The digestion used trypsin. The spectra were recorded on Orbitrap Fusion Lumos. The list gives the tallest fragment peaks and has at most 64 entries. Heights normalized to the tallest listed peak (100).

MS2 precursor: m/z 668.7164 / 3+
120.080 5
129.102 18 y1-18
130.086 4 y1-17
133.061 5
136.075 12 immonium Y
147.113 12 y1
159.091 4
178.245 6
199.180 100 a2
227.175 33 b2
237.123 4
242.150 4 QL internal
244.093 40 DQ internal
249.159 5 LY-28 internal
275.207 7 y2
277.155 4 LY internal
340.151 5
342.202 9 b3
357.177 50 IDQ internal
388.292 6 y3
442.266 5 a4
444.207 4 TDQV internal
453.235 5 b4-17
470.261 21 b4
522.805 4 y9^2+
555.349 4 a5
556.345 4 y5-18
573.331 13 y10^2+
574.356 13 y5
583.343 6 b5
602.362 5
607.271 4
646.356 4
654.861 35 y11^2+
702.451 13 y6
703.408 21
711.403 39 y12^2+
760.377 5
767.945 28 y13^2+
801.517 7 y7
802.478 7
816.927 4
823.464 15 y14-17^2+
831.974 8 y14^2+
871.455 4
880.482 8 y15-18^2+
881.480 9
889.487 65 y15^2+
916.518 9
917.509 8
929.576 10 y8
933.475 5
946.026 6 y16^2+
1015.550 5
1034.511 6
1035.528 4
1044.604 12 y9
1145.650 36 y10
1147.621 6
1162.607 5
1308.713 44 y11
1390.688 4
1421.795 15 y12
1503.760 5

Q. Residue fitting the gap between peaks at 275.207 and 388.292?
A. Gap: 113.085 | Match: leucine or isoleucine (L/I) | Residue mass: 113.084

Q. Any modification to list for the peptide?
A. No modification to report.

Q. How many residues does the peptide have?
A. It has 17 residues.

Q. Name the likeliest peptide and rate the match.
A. LIDQLLYTDQVKGEIKK, probability 99%
Likely interfering peptide: ASNFNVTTGGVIR (2+), giving 602.362 -> y6, 703.408 -> y7, 802.478 -> y8, 916.518 -> y9